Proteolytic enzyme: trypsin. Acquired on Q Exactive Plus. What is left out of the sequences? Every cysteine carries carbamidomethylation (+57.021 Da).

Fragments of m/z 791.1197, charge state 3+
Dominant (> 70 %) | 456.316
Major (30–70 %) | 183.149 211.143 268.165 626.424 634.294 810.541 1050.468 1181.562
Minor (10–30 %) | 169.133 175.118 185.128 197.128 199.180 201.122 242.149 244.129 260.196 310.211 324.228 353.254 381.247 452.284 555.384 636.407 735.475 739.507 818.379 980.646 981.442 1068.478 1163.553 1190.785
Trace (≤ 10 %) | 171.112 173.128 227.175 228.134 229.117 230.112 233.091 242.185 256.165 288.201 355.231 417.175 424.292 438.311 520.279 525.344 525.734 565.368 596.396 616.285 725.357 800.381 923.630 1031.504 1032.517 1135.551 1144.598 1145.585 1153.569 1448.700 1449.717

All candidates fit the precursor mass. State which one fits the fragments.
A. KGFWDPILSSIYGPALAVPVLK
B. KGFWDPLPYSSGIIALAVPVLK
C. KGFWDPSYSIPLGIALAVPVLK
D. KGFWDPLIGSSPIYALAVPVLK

C, KGFWDPSYSIPLGIALAVPVLK.

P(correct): 99%
Peak identities:
ion	m/z
VP-CO internal	169.133
LG internal	171.112
SI-CO internal	173.128
IP-CO internal	183.149
IA internal	185.128
VP internal	197.128
SI internal	201.122
IP internal	211.143
GIA internal	242.149
y2-H2O	242.185
ALA internal	256.165
y2	260.196
PLG internal	268.165
PVL internal	310.211
IPL internal	324.228
LGIA internal	355.231
IPLG internal	381.247
PLGIA internal	452.284
y4	456.316
b9-H2O^2+	525.734
y5	555.384
PLGIAL internal	565.368
b5-H2O	616.285
y6	626.424
b5	634.294
y7	739.507
b7-H2O	800.381
y8	810.541
b7	818.379
y9	923.630
y10	980.646
b8	981.442
b9-H2O	1050.468
b9	1068.478
a10	1153.569
b10-H2O	1163.553
b10	1181.562
y12	1190.785
b13	1448.700